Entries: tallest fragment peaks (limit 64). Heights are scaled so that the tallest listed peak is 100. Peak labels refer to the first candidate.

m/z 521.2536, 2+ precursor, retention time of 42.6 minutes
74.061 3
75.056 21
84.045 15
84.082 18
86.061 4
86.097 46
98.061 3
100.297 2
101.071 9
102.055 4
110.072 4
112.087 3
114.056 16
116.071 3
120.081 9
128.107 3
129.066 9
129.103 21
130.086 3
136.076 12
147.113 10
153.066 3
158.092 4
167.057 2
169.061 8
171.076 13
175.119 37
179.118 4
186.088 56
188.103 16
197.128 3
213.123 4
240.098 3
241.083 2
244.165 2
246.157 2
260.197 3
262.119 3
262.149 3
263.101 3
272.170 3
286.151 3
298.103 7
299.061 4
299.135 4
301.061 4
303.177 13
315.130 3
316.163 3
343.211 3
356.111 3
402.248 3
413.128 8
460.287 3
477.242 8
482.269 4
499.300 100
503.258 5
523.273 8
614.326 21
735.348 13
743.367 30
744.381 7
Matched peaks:
y1: 175.119
y2: 303.177
y3: 402.248
y4: 499.300
y5: 614.326
y6: 743.367
b1: 114.056
b2: 171.076
b3: 299.135
y1-17: 158.092
y2-17: 286.151
y4-17: 482.269
b2-18: 153.066
a1: 86.061
GQE internal: 315.130
imm E-18: 84.045
imm Q: 101.071
imm E: 102.055
imm R-17: 112.087
Assignment: (ac)-AGQEDPVQR
Reliability: firm
Also possible: -
Chemical formula: C42H68N14O17
Mass error: +3.8 ppm
Intensity explained: 44%
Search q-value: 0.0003
Residues whose order the peaks leave open: none

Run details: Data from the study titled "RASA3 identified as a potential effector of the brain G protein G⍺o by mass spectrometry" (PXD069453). Species of origin: Mus musculus. Recorded for this sample: material: whole brain lysate immunoprecipitate; treatment: anti-Gαo IP, GDP; dose: 100 µM nucleotide; extract: gel plug in-gel tryptic digest. Proteins were proteolysed with trypsin. Measurements were performed with Q Exactive Plus as the instrument.